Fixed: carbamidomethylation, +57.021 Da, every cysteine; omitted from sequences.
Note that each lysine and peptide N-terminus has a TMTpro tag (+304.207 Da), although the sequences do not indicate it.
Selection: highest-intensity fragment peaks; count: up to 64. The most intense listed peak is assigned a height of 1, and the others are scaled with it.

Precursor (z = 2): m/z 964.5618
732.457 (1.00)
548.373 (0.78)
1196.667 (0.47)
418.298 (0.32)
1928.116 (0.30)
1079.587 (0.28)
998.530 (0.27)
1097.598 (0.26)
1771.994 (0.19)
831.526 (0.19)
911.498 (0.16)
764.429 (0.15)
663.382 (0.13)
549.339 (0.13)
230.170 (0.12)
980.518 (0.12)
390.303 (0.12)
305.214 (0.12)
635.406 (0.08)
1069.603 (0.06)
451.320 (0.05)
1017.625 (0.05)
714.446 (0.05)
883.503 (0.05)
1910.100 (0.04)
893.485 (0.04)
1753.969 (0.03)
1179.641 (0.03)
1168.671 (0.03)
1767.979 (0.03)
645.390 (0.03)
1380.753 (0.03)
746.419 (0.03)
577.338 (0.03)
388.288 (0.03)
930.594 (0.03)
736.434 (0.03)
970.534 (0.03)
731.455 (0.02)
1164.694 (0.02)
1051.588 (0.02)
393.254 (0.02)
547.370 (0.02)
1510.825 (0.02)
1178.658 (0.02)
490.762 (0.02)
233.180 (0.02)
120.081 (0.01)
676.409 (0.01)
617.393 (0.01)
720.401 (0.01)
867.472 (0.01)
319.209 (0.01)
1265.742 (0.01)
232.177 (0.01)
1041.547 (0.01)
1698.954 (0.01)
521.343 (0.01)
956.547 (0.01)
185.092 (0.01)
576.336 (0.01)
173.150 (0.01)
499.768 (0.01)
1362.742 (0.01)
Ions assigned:
* 451.320 = y1 +K
* 548.373 = y2 +P
* 635.406 = y3 +S
* 732.457 = y4 +P
* 831.526 = y5 +V
* 930.594 = y6 +V
* 1017.625 = y7 +S
* 1164.694 = y8 +F
* 1265.742 = y9 +T
* 1510.825 = y11 +MN
* 418.298 = b1 +I
* 549.339 = b2 +M
* 663.382 = b3 +N
* 764.429 = b4 +T
* 911.498 = b5 +F
* 998.530 = b6 +S
* 1097.598 = b7 +V
* 1196.667 = b8 +V
* 1380.753 = b10 +PS
* 617.393 = y3-18
* 714.446 = y4-18
* 746.419 = b4-18
* 893.485 = b5-18
* 980.518 = b6-18
* 1079.587 = b7-18
* 1178.658 = b8-18
* 1179.641 = b8-17
* 1362.742 = b10-18
* 390.303 = a1
* 521.343 = a2
* 736.434 = a4
* 883.503 = a5
* 970.534 = a6
* 1069.603 = a7
* 1168.671 = a8
* 1928.116 = parent
* 185.092 = internal PS
* 120.081 = immonium F
* 305.214 = cleaved tag
Possible sequences: {"IMNTFSVVPSPK": "almost certain"}
Chemical formula: C76[13C]14H148N16[15N]4O23S
Theoretical neutral mass: 1927.1098 Da
Order not fixed by the main ion series: none

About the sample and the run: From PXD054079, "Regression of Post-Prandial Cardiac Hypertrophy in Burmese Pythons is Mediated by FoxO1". Biological source: Python bivittatus. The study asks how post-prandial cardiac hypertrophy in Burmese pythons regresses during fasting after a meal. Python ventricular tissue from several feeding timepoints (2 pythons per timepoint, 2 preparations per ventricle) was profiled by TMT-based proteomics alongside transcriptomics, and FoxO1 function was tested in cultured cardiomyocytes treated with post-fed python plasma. Protease: trypsin. Note that the instrument was Q Exactive HF-X. The peak lists were processed by MaxQuant, which moves fragments of known charge to their 1+ m/z.